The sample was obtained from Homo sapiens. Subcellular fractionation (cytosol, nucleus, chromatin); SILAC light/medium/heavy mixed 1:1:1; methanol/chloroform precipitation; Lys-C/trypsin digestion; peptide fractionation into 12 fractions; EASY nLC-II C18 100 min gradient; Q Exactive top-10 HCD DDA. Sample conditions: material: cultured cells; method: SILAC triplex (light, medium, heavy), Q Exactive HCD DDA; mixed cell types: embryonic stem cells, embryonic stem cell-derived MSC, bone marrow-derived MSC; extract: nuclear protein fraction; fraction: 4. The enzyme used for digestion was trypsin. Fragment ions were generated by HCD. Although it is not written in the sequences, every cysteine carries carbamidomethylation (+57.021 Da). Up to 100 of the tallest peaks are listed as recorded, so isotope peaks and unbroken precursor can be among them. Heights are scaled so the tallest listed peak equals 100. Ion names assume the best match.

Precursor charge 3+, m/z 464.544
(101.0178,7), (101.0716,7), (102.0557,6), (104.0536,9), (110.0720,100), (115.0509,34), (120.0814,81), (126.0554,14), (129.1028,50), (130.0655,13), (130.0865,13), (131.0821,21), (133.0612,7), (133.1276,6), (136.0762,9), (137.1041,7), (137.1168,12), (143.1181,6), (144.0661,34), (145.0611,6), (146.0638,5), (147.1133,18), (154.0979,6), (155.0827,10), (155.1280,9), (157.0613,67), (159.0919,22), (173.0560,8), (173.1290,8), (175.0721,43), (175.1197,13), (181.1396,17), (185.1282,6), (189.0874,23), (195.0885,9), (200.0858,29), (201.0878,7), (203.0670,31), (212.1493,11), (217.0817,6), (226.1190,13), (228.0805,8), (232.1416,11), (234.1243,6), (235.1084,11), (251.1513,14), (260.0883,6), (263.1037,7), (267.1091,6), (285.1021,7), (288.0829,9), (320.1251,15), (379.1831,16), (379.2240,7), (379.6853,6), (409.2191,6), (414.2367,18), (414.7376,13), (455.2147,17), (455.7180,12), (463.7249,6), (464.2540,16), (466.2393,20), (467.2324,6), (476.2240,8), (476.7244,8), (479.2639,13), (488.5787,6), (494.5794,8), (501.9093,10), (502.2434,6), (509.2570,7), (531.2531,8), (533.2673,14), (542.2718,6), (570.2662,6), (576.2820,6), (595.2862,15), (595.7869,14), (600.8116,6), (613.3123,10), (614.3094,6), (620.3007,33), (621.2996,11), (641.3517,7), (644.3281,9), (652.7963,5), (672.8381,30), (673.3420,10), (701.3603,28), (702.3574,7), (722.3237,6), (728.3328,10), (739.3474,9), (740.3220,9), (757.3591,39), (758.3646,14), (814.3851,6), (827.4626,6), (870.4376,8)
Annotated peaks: 110.0720 is H immonium, 120.0814 is F immonium, 129.1028 is y1-18, 130.0865 is y1-17, 131.0821 is y2^2, 147.1133 is y1, 175.0721 is a2, 203.0670 is b2, 260.0883 is b3, 288.0829 is DGD internal, 320.1251 is GDF internal, 379.1831 is y7^2, 379.6853 is y7^2 isotope, 509.2570 is y9^2, 533.2673 is y5, 595.2862 is y11^2, 595.7869 is y11^2 isotope, 620.3007 is y6, 621.2996 is y6 isotope, 652.7963 is y12^2, 739.3474 is y7-18, 740.3220 is y7-17, 757.3591 is y7, 758.3646 is y7 isotope, 870.4376 is y8
Proposed peptides:
1. SDGDFLHSTNGNK (99%)
PTMs: none
Explained intensity: 40%
Protein match: Ceramide transfer protein (CERT1, Q9Y5P4)
Protein positions: 212-224
Organism: Homo sapiens
Observed mass: 1390.610 Da
Residues whose order the peaks leave open: T9-G11